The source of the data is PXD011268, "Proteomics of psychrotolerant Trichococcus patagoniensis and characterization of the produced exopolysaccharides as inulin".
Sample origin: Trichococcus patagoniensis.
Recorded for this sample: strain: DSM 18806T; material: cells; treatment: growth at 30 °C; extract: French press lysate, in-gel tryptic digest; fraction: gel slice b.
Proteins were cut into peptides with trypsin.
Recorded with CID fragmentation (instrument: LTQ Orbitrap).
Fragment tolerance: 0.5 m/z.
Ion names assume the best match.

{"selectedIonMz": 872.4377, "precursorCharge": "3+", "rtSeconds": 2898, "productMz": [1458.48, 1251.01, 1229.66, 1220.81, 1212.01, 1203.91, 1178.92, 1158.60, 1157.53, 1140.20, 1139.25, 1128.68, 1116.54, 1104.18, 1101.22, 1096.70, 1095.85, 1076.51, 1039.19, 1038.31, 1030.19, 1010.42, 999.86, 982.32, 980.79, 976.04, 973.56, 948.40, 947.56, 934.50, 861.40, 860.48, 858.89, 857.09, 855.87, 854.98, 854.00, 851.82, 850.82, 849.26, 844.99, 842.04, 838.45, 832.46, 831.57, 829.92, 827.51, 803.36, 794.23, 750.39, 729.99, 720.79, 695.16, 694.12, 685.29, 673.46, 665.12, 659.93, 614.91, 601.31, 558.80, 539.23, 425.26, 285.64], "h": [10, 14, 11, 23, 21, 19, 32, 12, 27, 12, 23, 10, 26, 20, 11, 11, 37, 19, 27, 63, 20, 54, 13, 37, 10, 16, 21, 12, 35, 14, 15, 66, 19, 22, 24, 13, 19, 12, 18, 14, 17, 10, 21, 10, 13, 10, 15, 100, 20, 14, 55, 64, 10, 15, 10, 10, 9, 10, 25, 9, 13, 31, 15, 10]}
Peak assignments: {"y3": 425.26, "y4": 539.23, "b10(2+)": 558.80, "y10(2+)": 614.91, "y12(2+) or b13(2+)": 694.12, "b14-H2O(2+)": 720.79, "b14(2+)": 729.99, "y13(2+)": 750.39, "b15(2+)": 803.36, "y6": 838.45, "b18-H2O(2+) or y17-H2O(2+)": 973.56, "y17(2+) or b18(2+)": 982.32, "y8": 1010.42, "b19-H2O(2+)": 1030.19, "b20(2+)": 1095.85, "b10": 1116.54, "y9": 1157.53, "y9+i": 1158.60, "b11": 1229.66}
ID: LALRPTSETM[Oxidation]IGTAFGDWINSYR
Est. probability: 99%
Modified residues: oxidation on M10; Chemical formula: C116H179N31O36S; Calculated monoisotopic mass: 2614.2850 Da; Bond coverage: 8 of 22; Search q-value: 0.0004; Taxon: Trichococcus patagoniensis; Measured neutral mass: 2614.291 Da; Order not fixed by the main ion series: L1-M10, G12-T13, G16-D17, W18-I19, S21-R23